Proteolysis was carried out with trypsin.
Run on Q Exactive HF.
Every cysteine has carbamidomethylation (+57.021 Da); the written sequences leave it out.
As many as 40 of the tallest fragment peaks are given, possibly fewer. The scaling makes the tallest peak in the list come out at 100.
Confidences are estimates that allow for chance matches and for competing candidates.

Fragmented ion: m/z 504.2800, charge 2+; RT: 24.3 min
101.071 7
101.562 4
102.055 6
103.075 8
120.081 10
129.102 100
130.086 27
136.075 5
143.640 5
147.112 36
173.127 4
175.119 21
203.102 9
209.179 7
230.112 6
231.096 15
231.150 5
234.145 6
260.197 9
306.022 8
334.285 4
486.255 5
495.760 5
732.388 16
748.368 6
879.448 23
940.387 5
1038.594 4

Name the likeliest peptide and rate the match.
KFNETQIK
ID confidence: 0.99
Alternative assignments: none

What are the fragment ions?
147.112 y1, 260.197 y2, 732.388 y6, 879.448 y7, 748.368 b6, 129.102 y1-H2O, 130.086 y1-NH3, 495.760 prec-NH3++, 101.071 immonium Q, 102.055 immonium E, 120.081 immonium F

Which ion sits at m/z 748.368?
The signal at m/z 748.368 is annotated b6: the first 6 residues (KFNETQ), charge 1+.

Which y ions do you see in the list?
y1, y2, y6 and y7.

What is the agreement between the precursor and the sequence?
Compared with the calculated m/z (504.2796), the error amounts to +0.7 ppm.